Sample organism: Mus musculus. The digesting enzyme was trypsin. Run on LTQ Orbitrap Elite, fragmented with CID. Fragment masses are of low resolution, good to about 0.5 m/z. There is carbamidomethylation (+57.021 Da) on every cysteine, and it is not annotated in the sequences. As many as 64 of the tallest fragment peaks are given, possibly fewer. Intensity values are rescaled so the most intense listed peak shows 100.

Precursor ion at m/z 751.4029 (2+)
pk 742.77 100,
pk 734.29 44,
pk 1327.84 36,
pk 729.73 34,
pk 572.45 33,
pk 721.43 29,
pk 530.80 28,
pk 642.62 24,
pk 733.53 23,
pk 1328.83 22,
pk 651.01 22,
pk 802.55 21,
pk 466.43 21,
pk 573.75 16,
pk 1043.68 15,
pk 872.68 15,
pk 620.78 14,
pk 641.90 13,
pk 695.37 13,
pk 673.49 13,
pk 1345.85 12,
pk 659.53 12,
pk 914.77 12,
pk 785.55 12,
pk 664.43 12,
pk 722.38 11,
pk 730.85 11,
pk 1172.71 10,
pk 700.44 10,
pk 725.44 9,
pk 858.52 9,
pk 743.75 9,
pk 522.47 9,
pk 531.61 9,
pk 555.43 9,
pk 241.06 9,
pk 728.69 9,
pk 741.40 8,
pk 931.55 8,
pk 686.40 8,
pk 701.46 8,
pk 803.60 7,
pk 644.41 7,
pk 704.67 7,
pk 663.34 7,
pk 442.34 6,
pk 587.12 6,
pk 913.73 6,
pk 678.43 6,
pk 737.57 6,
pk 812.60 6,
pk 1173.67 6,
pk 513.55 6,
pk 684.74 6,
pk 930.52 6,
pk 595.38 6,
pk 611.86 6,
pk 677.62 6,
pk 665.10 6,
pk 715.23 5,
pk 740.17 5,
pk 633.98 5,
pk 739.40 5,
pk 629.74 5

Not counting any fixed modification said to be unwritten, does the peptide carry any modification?
No.

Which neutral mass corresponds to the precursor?
1500.791 Da, calculated as (m/z − 1.00728) × 2.

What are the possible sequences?
LAQEEETEKLRR (prob. 99%)

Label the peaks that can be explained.
y4 (572.45); y6 (802.55); y7 (931.55); y7++ (466.43); y8++ (530.80); y9++ (595.38); y10++ (659.53); b4 (442.34); b6 (700.44); b8 (930.52); b11 (1327.84); b11++ (664.43); y4-NH3 (555.43); y6-NH3 (785.55); y7-H2O (913.73); y8-NH3 (1043.68); y9-NH3 (1172.71); prec-H2O++ (742.77); y6 isotope (803.60); y9-NH3 isotope (1173.67); b11 isotope (1328.83)

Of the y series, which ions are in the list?
y4, y6, y7, y8, y9 and y10.